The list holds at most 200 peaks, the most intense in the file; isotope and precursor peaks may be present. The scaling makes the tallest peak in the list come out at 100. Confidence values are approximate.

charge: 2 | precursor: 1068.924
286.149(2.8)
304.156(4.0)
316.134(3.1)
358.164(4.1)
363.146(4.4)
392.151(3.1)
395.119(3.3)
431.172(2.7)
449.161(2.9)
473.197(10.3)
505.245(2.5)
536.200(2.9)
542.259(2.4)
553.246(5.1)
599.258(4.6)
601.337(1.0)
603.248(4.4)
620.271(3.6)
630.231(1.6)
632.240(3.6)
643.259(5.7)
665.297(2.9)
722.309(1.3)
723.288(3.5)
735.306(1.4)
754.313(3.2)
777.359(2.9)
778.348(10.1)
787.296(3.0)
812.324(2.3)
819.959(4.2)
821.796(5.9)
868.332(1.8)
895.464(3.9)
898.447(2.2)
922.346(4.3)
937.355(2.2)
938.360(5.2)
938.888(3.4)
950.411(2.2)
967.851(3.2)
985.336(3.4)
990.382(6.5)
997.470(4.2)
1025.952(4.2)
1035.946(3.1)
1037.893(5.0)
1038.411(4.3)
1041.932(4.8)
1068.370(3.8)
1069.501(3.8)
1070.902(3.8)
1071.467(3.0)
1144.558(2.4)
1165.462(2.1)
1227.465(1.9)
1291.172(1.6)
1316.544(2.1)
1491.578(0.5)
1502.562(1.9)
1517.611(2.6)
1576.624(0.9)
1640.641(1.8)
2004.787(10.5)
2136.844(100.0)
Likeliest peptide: ASQADFN(deam)SDYSGDKSEATEN
Confidence: 0.75
Not ruled out: anything else, 0.25
Neutral mass: 2135.833 Da
Assigned peaks: y3 (363.146), b5 (473.197), b6-NH3 (603.248), b6 (620.271), y6-H2O (632.240), b7 (735.306), y7 (778.348), b9 (937.355), y9 (950.411), b12-NH3 (1227.465), y14 (1517.611), b19 (2004.787), p (2136.844)

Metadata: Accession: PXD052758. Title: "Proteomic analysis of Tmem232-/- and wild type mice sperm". organism=Mus musculus. Conditions of this sample: material: sperm from caudal epididymis; time: 8 weeks old; multiplexed genotypes: Tmem232 knockout and wild type. Peptides were produced with trypsin as the protease. These spectra were measured on timsTOF Pro. Multiply charged fragments may be listed at their singly charged m/z, since the data were charge-deconvoluted.